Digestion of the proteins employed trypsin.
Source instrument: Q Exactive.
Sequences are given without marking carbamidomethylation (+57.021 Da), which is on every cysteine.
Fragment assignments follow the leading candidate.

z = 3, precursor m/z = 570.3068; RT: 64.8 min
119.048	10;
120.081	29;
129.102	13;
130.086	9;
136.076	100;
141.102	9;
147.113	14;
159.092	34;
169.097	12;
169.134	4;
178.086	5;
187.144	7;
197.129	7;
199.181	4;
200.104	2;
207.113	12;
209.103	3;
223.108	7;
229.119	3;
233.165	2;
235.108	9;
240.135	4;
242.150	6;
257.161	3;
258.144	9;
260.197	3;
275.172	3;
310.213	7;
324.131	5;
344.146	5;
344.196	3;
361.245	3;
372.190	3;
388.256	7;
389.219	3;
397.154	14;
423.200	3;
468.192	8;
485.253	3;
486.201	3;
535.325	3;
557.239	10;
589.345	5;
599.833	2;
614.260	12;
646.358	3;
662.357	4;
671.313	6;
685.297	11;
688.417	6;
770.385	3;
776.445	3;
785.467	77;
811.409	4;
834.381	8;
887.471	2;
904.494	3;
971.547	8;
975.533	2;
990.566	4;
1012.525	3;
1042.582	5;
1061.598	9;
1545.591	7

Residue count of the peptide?
Residues: 14.

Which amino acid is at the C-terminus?
K, lysine.

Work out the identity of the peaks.
immonium F = 120.081 | y1-18 = 129.102 | y1-17 = 130.086 | immonium Y = 136.076 | y1 = 147.113 | a2 = 223.108 | y2-18 = 257.161 | y2-17 = 258.144 | y2 = 275.172 | internal HAD = 324.131 | y3 = 388.256 | internal IQF = 389.219 | internal HADV = 423.200 | internal SFIH = 485.253 | y4 = 535.325 | y10(2+) = 599.833 | y5-17 = 646.358 | b7 = 834.381 | y8 = 990.566 | y9 = 1061.598

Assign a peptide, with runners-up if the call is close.
YSFIHADVIQFLQK
Posterior probability: 99%

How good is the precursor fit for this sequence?
Compared with the calculated m/z (570.3068), the error amounts to +0.1 ppm.

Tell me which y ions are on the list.
y1, y2, y3, y4, y8, y9 and y10.

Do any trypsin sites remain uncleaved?
No, none.